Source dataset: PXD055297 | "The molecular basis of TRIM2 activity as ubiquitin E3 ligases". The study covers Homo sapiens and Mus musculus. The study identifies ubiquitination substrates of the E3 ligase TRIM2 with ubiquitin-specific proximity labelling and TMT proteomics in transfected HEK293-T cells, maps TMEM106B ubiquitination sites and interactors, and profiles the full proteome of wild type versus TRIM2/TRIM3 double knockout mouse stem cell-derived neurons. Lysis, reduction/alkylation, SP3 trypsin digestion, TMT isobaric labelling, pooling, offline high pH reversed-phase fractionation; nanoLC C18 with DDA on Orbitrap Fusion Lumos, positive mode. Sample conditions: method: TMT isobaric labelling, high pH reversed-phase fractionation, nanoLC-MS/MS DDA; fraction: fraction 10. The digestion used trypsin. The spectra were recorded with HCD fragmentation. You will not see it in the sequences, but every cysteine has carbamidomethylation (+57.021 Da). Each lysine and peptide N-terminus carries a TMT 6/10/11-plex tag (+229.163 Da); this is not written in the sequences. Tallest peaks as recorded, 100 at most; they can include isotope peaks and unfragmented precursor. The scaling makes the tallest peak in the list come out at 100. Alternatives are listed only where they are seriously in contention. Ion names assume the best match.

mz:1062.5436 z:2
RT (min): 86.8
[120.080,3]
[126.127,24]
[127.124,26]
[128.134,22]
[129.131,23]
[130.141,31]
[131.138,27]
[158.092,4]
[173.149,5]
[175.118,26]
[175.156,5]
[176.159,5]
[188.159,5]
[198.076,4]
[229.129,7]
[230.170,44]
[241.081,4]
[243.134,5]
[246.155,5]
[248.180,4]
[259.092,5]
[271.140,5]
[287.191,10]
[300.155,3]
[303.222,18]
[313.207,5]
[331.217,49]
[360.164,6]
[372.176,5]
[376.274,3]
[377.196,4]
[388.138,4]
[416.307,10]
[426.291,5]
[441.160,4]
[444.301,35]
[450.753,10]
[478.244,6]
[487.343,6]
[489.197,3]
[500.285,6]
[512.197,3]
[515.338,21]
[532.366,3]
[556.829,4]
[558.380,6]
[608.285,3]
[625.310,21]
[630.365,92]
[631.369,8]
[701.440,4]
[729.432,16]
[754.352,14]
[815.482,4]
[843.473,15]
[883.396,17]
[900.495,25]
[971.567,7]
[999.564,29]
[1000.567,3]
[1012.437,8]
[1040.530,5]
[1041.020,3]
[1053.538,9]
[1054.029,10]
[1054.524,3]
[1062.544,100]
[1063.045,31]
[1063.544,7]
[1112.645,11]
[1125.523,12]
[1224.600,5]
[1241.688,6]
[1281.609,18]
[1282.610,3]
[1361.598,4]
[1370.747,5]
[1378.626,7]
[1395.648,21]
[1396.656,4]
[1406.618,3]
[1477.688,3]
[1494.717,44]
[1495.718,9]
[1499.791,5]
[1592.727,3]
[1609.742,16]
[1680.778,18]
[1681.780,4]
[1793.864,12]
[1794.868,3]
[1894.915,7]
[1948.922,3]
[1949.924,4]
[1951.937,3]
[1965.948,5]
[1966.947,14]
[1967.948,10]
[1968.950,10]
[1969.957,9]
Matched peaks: immonium F = 120.08; reporter ion = 126.13; reporter ion = 127.12; reporter ion = 128.13; reporter ion = 129.13; reporter ion = 130.14; reporter ion = 131.14; y1-NH3 = 158.09; y1 = 175.12; y2-NH3 = 229.13; cleaved tag = 230.17; int(EE-H2O) = 241.08; int(IE) = 243.13; y2 = 246.16; int(EE) = 259.09; int(VNG) = 271.14; int(LAD) = 300.16; a1 = 303.22; b1 = 331.22; y3-NH3 = 360.16; int(IEE) = 372.18; y3 = 377.20; a2 = 416.31; b2-H2O = 426.29; b2 = 444.30; y4 = 478.24; a3 = 487.34; b3 = 515.34; y5-NH3 = 608.29; y5 = 625.31; b4 = 630.37; b4 isotope = 631.37; a5 = 701.44; b5 = 729.43; y6 = 754.35; a6 = 815.48; b6 = 843.47; y7 = 883.40; b7 = 900.50; a8 = 971.57; b8 = 999.56; b8 isotope = 1000.57; y8 = 1012.44; precursor-H2O^2+ = 1053.54; precursor^2+ = 1062.54; precursor^2+ isotope = 1063.05; precursor^2+ 2nd isotope = 1063.54; b9 = 1112.65; y9 = 1125.52; y10 = 1224.60; b10 = 1241.69; y11 = 1281.61; y11 isotope = 1282.61; y12-NH3 = 1378.63; y12 = 1395.65; y12 isotope = 1396.66; y13-NH3 = 1477.69; y13 = 1494.72; y13 isotope = 1495.72; y14-NH3 = 1592.73; y14 = 1609.74; y15 = 1680.78; y15 isotope = 1681.78; y16 = 1793.86; y16 isotope = 1794.87
Rank 1: TLADVNGVIEEEFTMAR (0.99)
Modified residues: only the fixed ones; Formula: C89[13C]4H151N22[15N]O31S; Theoretical neutral mass: 2123.0772 Da; Mass error: -2.1 ppm; Matched intensity: 85%; Bonds covered: 16 of 16; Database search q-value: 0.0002; Observed mass: 2123.073 Da; Order not shown by the fragments: none